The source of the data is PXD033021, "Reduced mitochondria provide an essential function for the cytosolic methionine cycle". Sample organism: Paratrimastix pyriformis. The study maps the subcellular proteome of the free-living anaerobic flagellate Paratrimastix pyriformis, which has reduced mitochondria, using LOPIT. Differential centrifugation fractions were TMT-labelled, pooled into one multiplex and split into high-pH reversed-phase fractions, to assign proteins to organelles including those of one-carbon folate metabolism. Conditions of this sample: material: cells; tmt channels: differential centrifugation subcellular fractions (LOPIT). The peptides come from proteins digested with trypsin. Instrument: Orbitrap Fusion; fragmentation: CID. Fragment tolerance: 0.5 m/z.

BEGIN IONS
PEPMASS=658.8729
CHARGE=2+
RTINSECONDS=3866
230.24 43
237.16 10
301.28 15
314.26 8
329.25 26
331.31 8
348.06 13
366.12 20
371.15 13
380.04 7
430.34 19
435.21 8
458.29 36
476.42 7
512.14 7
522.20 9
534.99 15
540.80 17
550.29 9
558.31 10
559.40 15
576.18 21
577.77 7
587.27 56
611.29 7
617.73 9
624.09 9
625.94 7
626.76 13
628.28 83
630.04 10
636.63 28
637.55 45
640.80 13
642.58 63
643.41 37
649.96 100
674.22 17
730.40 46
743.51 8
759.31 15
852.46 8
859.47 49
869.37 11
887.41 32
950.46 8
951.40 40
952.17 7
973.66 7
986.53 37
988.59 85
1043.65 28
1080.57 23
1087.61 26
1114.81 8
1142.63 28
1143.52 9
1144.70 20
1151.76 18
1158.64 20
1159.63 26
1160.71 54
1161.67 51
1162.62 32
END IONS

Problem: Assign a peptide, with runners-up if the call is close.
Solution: (+229.16)-VEEATQVGVR [near certain, 99%]

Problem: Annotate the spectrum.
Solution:
331.31  y3
558.31  y5
730.40  y7
859.47  y8
988.59  y9
329.25  b1
458.29  b2
587.27  b3
759.31  b5
887.41  b6
986.53  b7
1043.65  b8
1142.63  b9
314.26  y3-NH3
869.37  b6-H2O
301.28  a1
559.40  a3
649.96  precursor-H2O++
1143.52  b9 iso1

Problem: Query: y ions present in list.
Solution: y3, y5, y7, y8 and y9.

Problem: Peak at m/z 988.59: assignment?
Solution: That's y9 at m/z 988.59, in other words the last 9 residues (EEATQVGVR), charge 1+.

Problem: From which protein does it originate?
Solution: glucose-6-phosphate 1-epimerase (PAPYR_7627, A0ABQ8UCI7), residues 178 to 187.

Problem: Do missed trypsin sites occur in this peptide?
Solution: No missed cleavages.